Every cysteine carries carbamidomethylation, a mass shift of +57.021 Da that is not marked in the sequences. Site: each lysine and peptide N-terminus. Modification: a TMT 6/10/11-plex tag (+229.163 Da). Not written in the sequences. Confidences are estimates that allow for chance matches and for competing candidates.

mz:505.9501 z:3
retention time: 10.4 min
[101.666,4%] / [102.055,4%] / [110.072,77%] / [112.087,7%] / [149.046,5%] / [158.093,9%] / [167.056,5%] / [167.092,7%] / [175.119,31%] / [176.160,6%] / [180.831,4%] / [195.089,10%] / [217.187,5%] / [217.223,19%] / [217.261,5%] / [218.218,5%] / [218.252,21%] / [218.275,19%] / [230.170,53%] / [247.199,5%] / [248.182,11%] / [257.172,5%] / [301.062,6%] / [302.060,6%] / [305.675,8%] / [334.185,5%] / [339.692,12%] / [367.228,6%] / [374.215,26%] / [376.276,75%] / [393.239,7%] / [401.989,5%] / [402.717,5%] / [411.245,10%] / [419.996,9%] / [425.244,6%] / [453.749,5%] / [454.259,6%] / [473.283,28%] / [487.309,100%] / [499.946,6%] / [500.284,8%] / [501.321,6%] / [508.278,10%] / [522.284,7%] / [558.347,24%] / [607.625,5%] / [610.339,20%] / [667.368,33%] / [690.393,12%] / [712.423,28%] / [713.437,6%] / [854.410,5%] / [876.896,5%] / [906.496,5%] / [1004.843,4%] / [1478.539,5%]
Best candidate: GLTGPGHGHVAAGR (very strong)
Modifications: only the fixed ones
Elemental formula: C62[13C]4H107N22[15N]O18
Precursor error: +1.0 ppm
Matched intensity: 48%
Bonds covered: 8 of 13
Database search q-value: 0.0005
From protein: Scaffold attachment factor B2 (Safb2, A0A8I6AJV7)
Residues: 927-940
Neutral mass: 1514.828 Da
Order taken from the database: G1-T3, P5-G6, A11-G13
Annotation:
110.072: imm. H
112.087: imm. R-NH3
158.093: y1-NH3
175.119: y1
230.170: intact tag
305.675: y6++
334.185: y7++
374.215: y4
402.717: y8++
425.244: b7++
453.749: b8++
473.283: y5
499.946: p-H2O+++
500.284: p-H2O+++ isotope
501.321: b3
522.284: b9++
558.347: b4
610.339: y6
667.368: y7
712.423: b6
906.496: b8

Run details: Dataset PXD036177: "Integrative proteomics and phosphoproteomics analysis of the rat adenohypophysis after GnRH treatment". Origin (species): Rattus norvegicus. Sample conditions: material: adenohypophysis; multiplexed conditions: negative control and GnRH (gonadorelin) treated. Protease: trypsin. Note that the data were acquired on Q Exactive HF with HCD fragmentation.